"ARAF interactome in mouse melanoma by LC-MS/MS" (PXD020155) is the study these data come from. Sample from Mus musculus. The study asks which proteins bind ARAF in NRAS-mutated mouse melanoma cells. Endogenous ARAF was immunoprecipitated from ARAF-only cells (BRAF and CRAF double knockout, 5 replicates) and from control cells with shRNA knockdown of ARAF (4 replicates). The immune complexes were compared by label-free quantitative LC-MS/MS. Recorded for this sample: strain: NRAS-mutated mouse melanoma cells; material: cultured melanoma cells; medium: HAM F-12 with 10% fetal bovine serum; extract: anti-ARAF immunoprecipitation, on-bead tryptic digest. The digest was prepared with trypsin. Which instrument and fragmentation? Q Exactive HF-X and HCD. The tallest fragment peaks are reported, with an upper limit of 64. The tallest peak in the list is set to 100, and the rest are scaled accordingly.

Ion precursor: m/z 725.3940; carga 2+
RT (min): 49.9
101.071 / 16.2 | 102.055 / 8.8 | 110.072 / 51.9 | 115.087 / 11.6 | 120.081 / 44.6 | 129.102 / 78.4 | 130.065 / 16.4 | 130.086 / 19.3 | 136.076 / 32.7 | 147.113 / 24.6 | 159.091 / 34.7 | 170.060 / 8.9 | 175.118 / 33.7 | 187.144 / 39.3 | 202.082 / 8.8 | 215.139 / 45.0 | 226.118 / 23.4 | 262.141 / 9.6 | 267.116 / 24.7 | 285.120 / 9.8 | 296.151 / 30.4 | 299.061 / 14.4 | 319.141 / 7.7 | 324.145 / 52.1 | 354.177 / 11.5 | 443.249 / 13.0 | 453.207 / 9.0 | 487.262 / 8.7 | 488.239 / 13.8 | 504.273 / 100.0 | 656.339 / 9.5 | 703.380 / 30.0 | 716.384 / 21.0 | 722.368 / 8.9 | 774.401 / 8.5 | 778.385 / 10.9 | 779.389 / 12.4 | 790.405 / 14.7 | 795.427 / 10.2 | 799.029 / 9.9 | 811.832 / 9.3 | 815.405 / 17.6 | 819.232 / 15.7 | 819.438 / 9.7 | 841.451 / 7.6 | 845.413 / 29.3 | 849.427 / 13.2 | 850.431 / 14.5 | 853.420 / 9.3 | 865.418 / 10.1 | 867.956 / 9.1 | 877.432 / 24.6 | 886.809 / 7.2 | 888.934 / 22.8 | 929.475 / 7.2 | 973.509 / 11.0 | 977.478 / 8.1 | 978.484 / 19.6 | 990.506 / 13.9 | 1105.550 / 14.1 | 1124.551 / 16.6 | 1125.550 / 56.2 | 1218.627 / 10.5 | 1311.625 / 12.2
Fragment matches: y1 175.118, y8(2+) 504.273, b2 215.139, b4 443.249, y6-NH3 790.405, y7-NH3 877.432, y8-NH3 990.506, y9-NH3 1105.550, y10-NH3 1218.627, a2 187.144, prec-H2O(2+) 716.384, imm Q 101.071, imm Y 136.076
Candidate sequences:
* TLLDISGYRQQR, probability 90%
PTMs: none; Matched intensity: 29%; Measured neutral mass: 1448.773 Da; Order not fixed by the main ion series: T1-L2, L3-D4, I5-Q11
Likely interfering peptide: HWFQAGFSPSGAR/2 at m/z 724.35, with b2 324.145, y5 487.262, y8 778.385, y9 849.427, y10 977.478, y11 1124.551